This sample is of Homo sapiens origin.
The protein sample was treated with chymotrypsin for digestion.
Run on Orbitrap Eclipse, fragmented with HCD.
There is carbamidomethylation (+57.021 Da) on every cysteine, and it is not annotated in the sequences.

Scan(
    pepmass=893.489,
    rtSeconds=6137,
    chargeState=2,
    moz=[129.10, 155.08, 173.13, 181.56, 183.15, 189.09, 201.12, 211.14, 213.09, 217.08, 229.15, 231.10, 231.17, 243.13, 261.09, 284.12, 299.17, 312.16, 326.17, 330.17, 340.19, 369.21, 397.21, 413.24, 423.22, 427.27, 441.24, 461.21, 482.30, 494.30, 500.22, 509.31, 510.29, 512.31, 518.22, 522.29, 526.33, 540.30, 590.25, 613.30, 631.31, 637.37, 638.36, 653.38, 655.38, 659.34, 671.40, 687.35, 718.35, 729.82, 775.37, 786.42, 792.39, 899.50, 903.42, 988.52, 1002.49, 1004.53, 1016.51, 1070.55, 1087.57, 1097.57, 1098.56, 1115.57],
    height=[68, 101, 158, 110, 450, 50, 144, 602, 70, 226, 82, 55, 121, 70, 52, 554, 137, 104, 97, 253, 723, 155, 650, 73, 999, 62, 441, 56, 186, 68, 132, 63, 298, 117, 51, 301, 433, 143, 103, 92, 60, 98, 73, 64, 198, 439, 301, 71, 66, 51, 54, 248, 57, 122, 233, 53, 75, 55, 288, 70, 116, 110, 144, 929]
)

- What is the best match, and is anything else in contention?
  SEIMEKGQLVPLETVL
Confidence: 0.99

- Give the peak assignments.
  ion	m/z
y2	231.17
y6	671.40
b2	217.08
b3	330.17
b4	461.21
b5	590.25
b6	718.35
b7	775.37
b8	903.42
b9	1016.51
b10	1115.57
y6-H2O	653.38
b3-H2O	312.16
b10-H2O	1097.57
b10-NH3	1098.56
a2	189.09
a9	988.52
int GQL	299.17
int PLE	340.19
int KGQL	427.27
int PLET	441.24
int PLETV	540.30

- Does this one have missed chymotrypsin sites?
  Missed cleavage count: 2; located after L9 and L12.

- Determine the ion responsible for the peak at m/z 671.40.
  That's y6 at m/z 671.40, in other words the last 6 residues (PLETVL), charge 1+.